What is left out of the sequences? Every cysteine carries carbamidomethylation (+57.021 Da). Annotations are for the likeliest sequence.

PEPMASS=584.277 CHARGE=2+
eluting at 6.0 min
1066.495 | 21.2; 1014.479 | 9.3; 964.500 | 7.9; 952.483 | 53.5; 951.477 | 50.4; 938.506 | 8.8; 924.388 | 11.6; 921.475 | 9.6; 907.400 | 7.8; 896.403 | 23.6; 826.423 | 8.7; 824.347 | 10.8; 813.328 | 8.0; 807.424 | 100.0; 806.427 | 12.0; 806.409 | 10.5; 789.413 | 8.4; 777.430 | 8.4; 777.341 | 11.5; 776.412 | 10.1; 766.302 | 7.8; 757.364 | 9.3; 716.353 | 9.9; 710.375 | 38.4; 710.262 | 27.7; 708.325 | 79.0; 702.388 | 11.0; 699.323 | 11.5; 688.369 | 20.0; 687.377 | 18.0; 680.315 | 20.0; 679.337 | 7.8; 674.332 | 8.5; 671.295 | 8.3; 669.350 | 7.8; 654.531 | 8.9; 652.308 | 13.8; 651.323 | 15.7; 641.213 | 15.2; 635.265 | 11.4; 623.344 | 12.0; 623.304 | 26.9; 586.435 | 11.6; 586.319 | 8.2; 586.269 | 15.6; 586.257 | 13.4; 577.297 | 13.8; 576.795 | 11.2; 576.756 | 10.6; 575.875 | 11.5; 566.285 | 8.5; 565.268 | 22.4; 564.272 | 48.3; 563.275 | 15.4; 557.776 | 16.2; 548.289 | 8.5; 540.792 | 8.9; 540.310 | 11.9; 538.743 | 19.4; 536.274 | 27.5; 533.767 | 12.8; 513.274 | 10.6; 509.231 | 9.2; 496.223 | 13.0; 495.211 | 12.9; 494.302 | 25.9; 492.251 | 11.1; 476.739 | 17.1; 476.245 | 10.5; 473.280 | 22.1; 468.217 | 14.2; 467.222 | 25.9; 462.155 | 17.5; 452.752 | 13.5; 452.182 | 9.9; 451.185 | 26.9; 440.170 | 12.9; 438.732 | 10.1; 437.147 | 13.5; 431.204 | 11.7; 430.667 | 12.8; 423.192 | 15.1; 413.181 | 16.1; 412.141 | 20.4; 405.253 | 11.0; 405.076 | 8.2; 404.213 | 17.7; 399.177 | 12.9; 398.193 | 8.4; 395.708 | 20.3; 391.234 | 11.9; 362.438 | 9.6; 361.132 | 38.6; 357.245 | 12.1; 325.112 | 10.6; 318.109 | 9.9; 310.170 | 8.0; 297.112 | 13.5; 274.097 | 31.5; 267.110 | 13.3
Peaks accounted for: y7 (807.424); y9 iso1 (952.483); y9 (951.477); internal-PSEHL (564.272); b4 (361.132); y6 (710.375); b3 (274.097); internal-PSEH (451.185); internal-SEHL (467.222); y4 (494.302); a9 (896.403); y10 (1066.495); y7-NH3++ (395.708); y7++ (404.213); b5-H2O (440.170); y3 (357.245); y5 (623.344); b9 (924.388); y9++ (476.245); y7-H2O (789.413)
Best match: TN(+0.98)GSPSEHLPK
Estimated probability: 99%
Modifications: deamidation on N2
Theoretical neutral mass: 1166.5568 Da
Matched intensity: 35%
Order not shown by the fragments: P10-K11

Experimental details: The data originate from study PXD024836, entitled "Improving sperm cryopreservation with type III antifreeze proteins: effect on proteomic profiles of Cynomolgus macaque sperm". Experimental condition: organism: Macaca fascicularis; material: sperm. Enzyme used for proteolysis: trypsin. Measured on timsTOF Pro.